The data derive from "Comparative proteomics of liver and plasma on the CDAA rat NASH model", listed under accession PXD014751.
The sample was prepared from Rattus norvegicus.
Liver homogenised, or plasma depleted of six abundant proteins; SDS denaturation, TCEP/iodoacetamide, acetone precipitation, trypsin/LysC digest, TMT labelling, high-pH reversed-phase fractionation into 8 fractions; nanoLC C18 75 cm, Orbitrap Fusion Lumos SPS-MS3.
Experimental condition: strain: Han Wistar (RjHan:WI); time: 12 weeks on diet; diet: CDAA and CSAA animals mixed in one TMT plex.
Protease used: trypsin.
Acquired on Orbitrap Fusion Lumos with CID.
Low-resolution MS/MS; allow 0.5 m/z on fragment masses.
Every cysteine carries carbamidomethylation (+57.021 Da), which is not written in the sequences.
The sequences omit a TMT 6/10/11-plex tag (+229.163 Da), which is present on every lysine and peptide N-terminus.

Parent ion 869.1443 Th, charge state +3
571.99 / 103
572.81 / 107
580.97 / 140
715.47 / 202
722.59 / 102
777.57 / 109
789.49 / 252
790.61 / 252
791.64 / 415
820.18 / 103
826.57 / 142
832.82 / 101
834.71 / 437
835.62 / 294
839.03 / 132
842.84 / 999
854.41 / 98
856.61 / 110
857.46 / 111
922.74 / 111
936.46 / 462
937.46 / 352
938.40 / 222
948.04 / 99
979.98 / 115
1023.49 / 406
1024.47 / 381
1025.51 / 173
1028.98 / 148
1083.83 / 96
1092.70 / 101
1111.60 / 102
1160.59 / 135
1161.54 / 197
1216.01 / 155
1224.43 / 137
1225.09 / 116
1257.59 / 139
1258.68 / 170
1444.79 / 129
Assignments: b6++ = 572.81 | b9++ = 715.47 | y12-H2O++ = 722.59 | b13++ = 979.98 | b14++ = 1028.98 | b17++ = 1216.01 | b7 = 1257.59
Candidates:
* SLVKEELGDEWLTPDLFR (prob. 0.30)